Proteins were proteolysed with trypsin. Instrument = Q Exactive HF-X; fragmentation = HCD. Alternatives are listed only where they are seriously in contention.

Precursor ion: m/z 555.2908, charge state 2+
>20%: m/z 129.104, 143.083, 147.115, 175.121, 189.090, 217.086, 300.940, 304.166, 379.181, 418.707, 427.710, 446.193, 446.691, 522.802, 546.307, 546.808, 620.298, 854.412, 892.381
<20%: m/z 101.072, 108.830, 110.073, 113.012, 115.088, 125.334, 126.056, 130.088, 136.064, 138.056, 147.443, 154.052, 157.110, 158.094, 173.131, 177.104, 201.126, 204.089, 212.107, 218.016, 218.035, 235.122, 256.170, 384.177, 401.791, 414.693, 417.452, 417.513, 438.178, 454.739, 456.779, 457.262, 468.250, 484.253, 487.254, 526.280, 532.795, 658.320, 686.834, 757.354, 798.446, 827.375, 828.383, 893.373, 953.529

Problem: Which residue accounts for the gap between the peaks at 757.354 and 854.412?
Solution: Observed 97.058, residue mass 97.053, matched to proline (P).

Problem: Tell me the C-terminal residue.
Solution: That is lysine (K).

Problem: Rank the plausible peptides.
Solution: AALPHGEATDK
Match probability: 98%

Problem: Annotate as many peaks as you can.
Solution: 110.073 -> Imm-H; 115.088 -> a2; 129.104 -> y1-H2O; 130.088 -> y1-NH3; 143.083 -> b2; 147.115 -> y1; 256.170 -> b3; 379.181 -> y7++; 418.707 -> y8-H2O++; 427.710 -> y8++; 484.253 -> y9++; 620.298 -> y6; 757.354 -> y7; 854.412 -> y8

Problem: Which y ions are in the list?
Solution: y1, y6, y7, y8 and y9.

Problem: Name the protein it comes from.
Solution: Aminopeptidase P family protein (KIJ07_06375, A0ABS7V522, Leuconostoc gelidum), residues 199 to 209 (other genes whose proteins hold it: 3).

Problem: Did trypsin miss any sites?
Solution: No site was missed.